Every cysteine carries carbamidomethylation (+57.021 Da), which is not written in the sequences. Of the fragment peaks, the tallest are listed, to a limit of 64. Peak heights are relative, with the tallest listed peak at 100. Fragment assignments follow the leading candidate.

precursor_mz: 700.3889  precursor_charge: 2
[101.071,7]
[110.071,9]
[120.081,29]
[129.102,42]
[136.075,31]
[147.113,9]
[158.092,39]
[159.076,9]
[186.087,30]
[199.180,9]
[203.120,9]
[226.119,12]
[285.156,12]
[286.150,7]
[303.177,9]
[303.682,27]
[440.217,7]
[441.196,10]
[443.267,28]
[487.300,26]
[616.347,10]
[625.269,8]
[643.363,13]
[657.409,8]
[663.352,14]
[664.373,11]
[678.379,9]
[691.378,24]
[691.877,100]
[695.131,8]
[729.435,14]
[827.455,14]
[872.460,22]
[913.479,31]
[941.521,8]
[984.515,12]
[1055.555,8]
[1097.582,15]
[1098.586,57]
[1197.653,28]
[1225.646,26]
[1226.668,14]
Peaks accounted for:
- 691.877: precursor-NH3²⁺
- 1098.586: y10-NH3
- 158.092: a2
- 913.479: b8
- 186.087: b2
- 443.267: y8²⁺
- 1197.653: y11-NH3
- 1225.646: b12
- 487.300: y5
- 691.378: precursor-H2O²⁺
- 1097.582: b10
- 729.435: y7
- 643.363: y12²⁺
- 984.515: b9
- 285.156: b3
- 616.347: y6
- 303.177: y3
- 286.150: y3-NH3
Candidates: {"NAVTERLEALGAR": 0.99}
Mods: none
Molecular formula: C58H102N20O20
Calculated mass: 1398.7579 Da
Mass error: +3.8 ppm
Bonds covered: 10 of 12
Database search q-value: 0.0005
Source protein: UDP-N-acetylmuramate--L-alanine ligase (murC, A0A1R1JG00)
Measured neutral mass: 1398.763 Da
Order not fixed by the main ion series: T4-E5, G11-A12

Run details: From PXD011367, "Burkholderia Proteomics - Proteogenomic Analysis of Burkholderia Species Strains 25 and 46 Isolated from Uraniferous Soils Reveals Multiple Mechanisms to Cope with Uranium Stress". The specimen is from Burkholderia sp. H5.7(2011). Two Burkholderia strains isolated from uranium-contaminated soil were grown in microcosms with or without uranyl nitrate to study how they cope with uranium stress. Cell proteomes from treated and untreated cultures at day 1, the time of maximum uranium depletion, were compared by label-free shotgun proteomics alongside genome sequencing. For digestion, trypsin was used. The spectra were recorded on Q Exactive.